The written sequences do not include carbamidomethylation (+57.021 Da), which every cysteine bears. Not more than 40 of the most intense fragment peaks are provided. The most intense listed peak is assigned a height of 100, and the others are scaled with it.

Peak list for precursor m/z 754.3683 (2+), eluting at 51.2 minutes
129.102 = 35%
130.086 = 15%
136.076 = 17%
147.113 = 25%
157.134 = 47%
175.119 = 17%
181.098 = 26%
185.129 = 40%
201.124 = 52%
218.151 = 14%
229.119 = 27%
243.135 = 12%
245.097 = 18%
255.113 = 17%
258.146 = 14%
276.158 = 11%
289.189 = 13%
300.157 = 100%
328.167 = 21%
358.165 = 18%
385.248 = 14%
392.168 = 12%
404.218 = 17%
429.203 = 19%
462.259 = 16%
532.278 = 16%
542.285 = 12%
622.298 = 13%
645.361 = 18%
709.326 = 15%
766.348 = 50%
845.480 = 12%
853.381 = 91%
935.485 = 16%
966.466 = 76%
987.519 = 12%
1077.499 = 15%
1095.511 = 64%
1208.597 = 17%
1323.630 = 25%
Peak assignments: 129.102 is y_1-H2O; 130.086 is y_1-NH3; 147.113 is y_1; 157.134 is a_2; 185.129 is b_2; 201.124 is int. LS; 229.119 is int. LD; 243.135 is int. IE; 258.146 is y_2-H2O; 276.158 is y_2; 300.157 is b_3; 358.165 is int. DIE; 462.259 is y_4; 542.285 is b_5; 622.298 is y_5; 709.326 is y_6; 766.348 is y_7; 853.381 is y_8; 966.466 is y_9; 1077.499 is y_10-H2O; 1095.511 is y_10; 1208.597 is y_11; 1323.630 is y_12
Putative IDs:
1) ALDIELSGSCSVEK, confident, 99%
Modifications: only the fixed ones | Backbone bonds with an ion: 11 of 13 | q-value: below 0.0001 | Protein match: NADH dehydrogenase [ubiquinone] 1 alpha subcomplex subunit 10, mitochondrial (NDUFA10, A0A6J2CVD3) | Residues: 105-118 | Precursor neutral mass: 1506.722 Da | Order taken from the database: A1-L2, S11-V12
Likely co-fragmented peptide: M[+15.9949]PFPVNHGTSSEDSLLQDAAK [z=3] - 218.151 is y_2; 245.097 is b_2; 289.189 is y_3; 392.168 is b_3; 404.218 is y_4; 532.278 is y_5; 645.361 is y_6; 845.480 is y_8

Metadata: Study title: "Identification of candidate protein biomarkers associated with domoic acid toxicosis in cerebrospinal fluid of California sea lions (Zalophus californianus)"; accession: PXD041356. Sample species: Zalophus californianus. The sample: material: cerebrospinal fluid; setting: stranded animals in rehabilitation, collected post-mortem. Proteins were digested with trypsin. MS used: Orbitrap Fusion Lumos.